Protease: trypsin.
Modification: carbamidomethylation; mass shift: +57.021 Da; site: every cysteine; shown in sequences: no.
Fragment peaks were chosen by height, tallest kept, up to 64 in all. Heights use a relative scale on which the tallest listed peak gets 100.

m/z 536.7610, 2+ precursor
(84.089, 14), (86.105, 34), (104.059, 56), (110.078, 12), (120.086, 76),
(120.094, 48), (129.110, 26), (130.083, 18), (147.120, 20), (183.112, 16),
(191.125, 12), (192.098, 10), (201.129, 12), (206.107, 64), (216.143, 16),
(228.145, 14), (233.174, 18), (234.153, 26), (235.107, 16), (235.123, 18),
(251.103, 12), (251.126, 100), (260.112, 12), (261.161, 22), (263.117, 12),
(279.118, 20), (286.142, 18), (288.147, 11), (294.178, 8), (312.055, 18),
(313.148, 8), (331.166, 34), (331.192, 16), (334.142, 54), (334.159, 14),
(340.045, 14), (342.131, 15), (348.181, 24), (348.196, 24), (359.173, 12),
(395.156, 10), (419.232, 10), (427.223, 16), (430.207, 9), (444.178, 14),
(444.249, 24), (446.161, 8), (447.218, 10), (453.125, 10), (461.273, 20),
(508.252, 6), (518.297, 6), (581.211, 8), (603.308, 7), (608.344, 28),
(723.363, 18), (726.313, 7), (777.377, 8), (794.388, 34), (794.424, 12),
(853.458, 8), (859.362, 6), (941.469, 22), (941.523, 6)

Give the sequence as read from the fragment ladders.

At charge 2+, a precursor m/z of 536.7610 gives a neutral mass of 1071.507 Da.

Starting from water plus a proton (19.018), the y series reads from the C-terminus:
y2 234.153: +215.135 = a gap that fits K + S (order open)
y3 348.181: +114.028 = N
y4 461.273: +113.092 = L/I
y5 608.344: +147.071 = F
y6 723.363: +115.019 = D
y7 794.388: +71.025 = A
y8 941.469: +147.081 = F
From: last y ion; to: whole peptide (MH+); difference: 131.05 = M

So far the sequence reads MFADFLN<215.135>, with masses in place of the unread parts. I and L are not distinguished.

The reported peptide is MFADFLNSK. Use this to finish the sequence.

215.135: SK, 215.127 by calculation
Peptide mass: 1071.506 Da (calculated).

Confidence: very strong
Fragment ions:
  251.126 a2
  334.142 int(FAD)
  794.388 y7
  331.166 y3-NH3
  608.344 y5
  234.153 y2
  348.181 y3
  444.249 y4-NH3
  941.469 y8
  461.273 y4
  279.118 b2
  130.083 y1-NH3
  723.363 y6
  447.218 int(ADFL)
  777.377 y7-NH3